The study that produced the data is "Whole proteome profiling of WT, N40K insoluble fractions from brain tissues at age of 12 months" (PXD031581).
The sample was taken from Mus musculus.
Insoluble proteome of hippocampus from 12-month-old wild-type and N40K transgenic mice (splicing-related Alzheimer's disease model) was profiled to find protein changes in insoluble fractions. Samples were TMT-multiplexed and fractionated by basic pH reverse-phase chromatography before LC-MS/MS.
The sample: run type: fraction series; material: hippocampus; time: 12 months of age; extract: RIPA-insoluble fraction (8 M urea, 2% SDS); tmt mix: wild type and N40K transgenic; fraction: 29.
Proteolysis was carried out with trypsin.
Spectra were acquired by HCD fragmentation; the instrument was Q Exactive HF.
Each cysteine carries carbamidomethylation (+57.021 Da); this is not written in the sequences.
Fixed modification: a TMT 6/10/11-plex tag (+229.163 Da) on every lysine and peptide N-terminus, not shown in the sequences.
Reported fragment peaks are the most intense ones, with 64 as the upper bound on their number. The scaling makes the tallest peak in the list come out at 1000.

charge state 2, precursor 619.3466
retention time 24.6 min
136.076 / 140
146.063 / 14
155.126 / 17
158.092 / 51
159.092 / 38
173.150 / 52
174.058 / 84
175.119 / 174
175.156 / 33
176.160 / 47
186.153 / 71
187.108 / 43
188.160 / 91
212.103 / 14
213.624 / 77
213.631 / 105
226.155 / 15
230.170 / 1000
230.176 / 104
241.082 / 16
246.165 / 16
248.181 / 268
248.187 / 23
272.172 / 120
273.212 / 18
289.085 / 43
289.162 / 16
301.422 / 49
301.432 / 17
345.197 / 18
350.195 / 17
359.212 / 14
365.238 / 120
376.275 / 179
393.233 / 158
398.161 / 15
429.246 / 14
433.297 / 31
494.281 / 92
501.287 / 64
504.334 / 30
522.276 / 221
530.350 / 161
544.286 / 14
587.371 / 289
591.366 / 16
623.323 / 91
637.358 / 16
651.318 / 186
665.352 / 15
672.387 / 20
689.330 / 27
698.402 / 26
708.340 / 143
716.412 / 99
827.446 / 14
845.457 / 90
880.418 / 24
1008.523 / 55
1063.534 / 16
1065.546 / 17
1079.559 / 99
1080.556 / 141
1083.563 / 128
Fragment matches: y1 376.275 | y2 433.297 | y3 530.350 | y4 587.371 | y5 716.412 | y6 845.457 | b1 393.233 | b2 522.276 | b3 651.318 | b4 708.340 | y5-H2O 698.402 | y5-NH3++ 350.195 | y6-H2O 827.446 | a1 365.238 | a2 494.281 | a3 623.323 | int(GPG) 212.103 | immonium Y 136.076 | whole tag 230.170
Candidate: YEEGPGK - 99%
Mods: only the fixed ones
Elemental formula: C50[13C]8H90N10[15N]2O17
Calculated mass: 1236.6756 Da
Intensity explained: 57%
Bond coverage: 6 of 6
Species: Mus musculus
Termini: one end was not made by the enzyme